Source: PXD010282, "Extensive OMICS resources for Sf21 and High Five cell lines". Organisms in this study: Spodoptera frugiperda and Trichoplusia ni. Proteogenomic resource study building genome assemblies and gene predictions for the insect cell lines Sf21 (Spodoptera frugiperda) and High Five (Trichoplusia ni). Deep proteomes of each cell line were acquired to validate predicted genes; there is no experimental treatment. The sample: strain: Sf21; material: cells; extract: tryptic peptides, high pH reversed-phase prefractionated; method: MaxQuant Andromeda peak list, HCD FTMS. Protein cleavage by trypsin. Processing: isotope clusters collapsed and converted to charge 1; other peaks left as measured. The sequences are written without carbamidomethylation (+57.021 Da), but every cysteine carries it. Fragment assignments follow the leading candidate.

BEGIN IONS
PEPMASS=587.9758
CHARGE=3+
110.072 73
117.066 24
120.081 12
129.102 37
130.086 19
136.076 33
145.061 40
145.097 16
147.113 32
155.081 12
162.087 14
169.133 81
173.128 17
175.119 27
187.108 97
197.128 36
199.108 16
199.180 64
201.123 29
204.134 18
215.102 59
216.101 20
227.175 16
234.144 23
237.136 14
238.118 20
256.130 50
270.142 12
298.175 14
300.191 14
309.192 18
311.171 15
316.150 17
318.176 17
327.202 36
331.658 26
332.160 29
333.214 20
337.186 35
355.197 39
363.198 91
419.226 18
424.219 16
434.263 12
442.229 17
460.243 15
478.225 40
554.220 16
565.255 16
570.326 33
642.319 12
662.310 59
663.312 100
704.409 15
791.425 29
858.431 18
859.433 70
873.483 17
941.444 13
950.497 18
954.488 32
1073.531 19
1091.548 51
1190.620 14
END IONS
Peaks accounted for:
- y(1), 147.113
- y(2), 204.134
- y(3), 318.176
- y(4), 419.226
- y(8), 791.425
- y(9), 954.488
- y(10), 1091.548
- y(11), 1190.620
- b(2), 145.061
- y(1)-H2O, 129.102
- y(1)-NH3, 130.086
- y(2)-NH3, 187.108
- y(10)-H2O, 1073.531
- a(2), 117.066
- internal-TVV, 300.191
- imm(H), 110.072
- imm(Y), 136.076
Proposed sequence: SGQTVVVHYTGTLTNGK (99%)
Elemental formula: C76H124N22O26
Error: -0.1 ppm
Share of listed intensity explained: 29%
Cleavages seen: 9 of 16
Measured neutral mass: 1760.906 Da
Order taken from the database: S1-G2, Q3-V6, T10-L13